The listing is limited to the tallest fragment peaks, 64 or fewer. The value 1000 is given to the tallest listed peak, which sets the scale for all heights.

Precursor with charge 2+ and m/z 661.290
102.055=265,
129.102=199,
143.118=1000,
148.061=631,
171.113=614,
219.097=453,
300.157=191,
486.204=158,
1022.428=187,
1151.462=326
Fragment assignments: y(1) = 148.061 | y(2) = 219.097 | y(9) = 1022.428 | y(10) = 1151.462 | b(2) = 171.113 | b(3) = 300.157 | a(2) = 143.118 | E immonium = 102.055
Putative IDs:
1. AVECAKGWEEAE (confidence 0.90)
PTMs: none
Chemical formula: C56H84N14O21S
Theoretical neutral mass: 1320.5656 Da
Bonds covered: 4 of 11
Source protein: Glycerol kinase (glpK, A0A4P9C9B7)
Species: Eubacterium maltosivorans
Observed mass: 1320.565 Da
Stretches of unproven order: A1-V2, C4-E10

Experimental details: The specimen is from Eubacterium maltosivorans. Sample details: material: cells; medium: basal medium with 2.5 g/L peptone and 2.5 g/L yeast extract; time: late exponential phase. The digesting enzyme was trypsin. Spectra were recorded on Orbitrap Exploris 480 using HCD fragmentation.